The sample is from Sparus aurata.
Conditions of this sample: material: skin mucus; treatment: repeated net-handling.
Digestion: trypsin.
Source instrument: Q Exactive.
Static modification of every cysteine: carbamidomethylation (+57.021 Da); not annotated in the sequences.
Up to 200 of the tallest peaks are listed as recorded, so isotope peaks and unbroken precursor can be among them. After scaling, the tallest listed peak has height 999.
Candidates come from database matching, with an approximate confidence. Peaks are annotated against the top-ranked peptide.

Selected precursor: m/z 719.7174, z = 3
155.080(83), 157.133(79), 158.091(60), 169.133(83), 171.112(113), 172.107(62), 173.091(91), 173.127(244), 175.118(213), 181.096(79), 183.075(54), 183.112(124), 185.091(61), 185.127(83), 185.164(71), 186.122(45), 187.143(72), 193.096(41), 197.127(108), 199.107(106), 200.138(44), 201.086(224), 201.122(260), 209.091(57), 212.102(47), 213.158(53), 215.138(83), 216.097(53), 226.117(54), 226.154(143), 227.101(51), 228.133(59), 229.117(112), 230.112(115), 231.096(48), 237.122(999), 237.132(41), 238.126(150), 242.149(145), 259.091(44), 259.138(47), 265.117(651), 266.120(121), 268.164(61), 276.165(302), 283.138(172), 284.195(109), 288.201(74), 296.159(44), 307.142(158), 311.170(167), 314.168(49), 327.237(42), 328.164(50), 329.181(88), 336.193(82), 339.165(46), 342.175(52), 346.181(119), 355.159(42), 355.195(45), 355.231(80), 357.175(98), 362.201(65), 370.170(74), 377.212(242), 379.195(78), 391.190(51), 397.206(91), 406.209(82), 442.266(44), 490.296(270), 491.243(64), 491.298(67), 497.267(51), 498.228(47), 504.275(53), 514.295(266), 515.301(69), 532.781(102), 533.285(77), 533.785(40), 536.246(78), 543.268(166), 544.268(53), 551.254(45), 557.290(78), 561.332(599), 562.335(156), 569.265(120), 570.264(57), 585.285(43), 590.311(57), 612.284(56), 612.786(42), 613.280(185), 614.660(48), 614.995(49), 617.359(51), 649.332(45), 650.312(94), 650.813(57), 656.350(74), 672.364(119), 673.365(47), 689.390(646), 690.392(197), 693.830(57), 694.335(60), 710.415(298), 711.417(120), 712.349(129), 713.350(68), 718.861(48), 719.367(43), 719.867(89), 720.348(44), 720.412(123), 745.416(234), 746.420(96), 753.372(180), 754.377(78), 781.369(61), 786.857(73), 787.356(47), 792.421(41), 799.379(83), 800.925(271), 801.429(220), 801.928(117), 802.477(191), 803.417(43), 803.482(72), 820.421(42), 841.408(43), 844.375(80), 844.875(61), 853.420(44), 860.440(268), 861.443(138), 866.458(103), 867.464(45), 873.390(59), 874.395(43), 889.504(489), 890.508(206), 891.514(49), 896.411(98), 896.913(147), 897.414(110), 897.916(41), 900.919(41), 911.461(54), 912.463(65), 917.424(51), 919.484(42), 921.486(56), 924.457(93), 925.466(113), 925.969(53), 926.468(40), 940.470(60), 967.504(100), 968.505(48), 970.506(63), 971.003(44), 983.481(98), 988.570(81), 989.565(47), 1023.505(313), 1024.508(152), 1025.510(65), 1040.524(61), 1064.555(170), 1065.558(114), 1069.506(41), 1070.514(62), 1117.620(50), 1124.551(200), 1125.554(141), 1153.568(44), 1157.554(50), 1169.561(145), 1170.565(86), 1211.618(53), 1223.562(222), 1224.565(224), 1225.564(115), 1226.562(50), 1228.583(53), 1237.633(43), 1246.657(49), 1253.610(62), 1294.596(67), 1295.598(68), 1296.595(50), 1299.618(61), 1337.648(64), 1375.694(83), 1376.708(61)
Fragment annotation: 175.118 is y(1) +R; 276.165 is y(2) +T; 377.212 is y(3) +T; 490.296 is y(4) +I; 561.332 is y(5) +A; 689.390 is y(6) +Q; 802.477 is y(7) +L; 889.504 is y(8) +S; 988.570 is y(9) +V; 1117.620 is y(10) +E; 1246.657 is y(11) +E; 1375.694 is y(12) +E; 800.925 is y(14)^2 +PK; 201.122 is b(2) +VT; 329.181 is b(3) +Q; 442.266 is b(4) +L; 557.290 is b(5) +D; 1040.524 is b(9); 1169.561 is b(10) +E; 585.285 is b(10)^2; 158.091 is y(1)-17; 259.138 is y(2)-17; 672.364 is y(6)-17; 336.193 is y(6)-18^2; 183.112 is b(2)-18; 311.170 is b(3)-18; 1337.648 is b(12)-18; 173.127 is a(2); 355.195 is int PKE; 357.175 is int QLD; 613.280 is int PKEEE; 712.349 is int PKEEEV; 491.298 is y(4) isotope; 562.335 is y(5) isotope; 673.365 is y(6)-17 isotope; 690.392 is y(6) isotope; 713.350 is int PKEEEV isotope; 801.429 is y(14)^2 isotope; 801.928 is y(14)^2 2nd isotope; 803.482 is y(7) isotope; 890.508 is y(8) isotope; 891.514 is y(8) 2nd isotope; 989.565 is y(9) isotope; 1170.565 is b(10) isotope; 1376.708 is y(12) isotope
Best match: VTQLDPKEEEVSLQAITTR, 99%
Modifications: none
Chemical formula: C92H157N25O34
Bonds covered: 16 of 18
Organism: Sparus aurata
Neutral mass: 2156.130 Da